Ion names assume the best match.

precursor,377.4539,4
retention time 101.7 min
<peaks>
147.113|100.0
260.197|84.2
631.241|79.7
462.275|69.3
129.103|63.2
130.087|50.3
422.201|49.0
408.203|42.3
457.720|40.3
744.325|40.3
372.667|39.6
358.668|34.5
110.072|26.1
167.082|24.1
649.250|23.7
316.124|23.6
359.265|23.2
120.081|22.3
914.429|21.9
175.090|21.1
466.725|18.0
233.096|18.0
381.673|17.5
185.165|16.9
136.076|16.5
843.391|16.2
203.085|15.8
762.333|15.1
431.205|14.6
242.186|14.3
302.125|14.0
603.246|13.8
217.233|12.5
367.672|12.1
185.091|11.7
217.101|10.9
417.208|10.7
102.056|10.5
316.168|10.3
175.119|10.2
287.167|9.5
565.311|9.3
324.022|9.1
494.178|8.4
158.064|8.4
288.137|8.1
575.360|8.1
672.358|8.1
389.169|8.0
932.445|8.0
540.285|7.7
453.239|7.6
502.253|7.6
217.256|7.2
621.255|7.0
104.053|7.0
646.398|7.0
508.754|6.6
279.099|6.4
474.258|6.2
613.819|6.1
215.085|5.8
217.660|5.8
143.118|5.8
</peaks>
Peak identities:
mz,ion
147.113,y1+
260.197,y2+
359.265,y3+
462.275,y4+
575.360,y5+
646.398,y6+
649.250,b6+
762.333,b7+
381.673,b7++
431.205,b8++
932.445,b9+
466.725,b9++
129.103,y1-H2O+
130.087,y1-NH3+
242.186,y2-H2O+
494.178,b5-H2O+
631.241,b6-H2O+
316.124,b6-H2O++
744.325,b7-H2O+
372.667,b7-H2O++
843.391,b8-H2O+
422.201,b8-H2O++
914.429,b9-H2O+
457.720,b9-H2O++
102.056,a1+
233.096,a2+
621.255,a6+
175.090,int. CV-CO
203.085,int. CV
217.101,int. LC
288.137,int. ALC
316.168,int. LCV
389.169,int. GGHH
104.053,Imm-M
110.072,Imm-H
Top candidate: EMGGHHIVALCVLK
Probability: 99%
Next best: none
PTMs: none
Elemental formula: C66H111N19O17S2
Calculated monoisotopic mass: 1505.7847 Da
Error: +1.2 ppm
Share of listed intensity explained: 73%
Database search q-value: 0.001
Protein's organism: Homo sapiens
Order not shown by the fragments: E1-H6

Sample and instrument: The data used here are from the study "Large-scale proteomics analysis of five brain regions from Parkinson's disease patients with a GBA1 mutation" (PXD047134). Sampled organism(s): Homo sapiens. Sample conditions: material: brain tissue; clinical group: idiopathic Parkinson's disease. enzyme=trypsin. Instrument and fragmentation method: Q Exactive HF, HCD.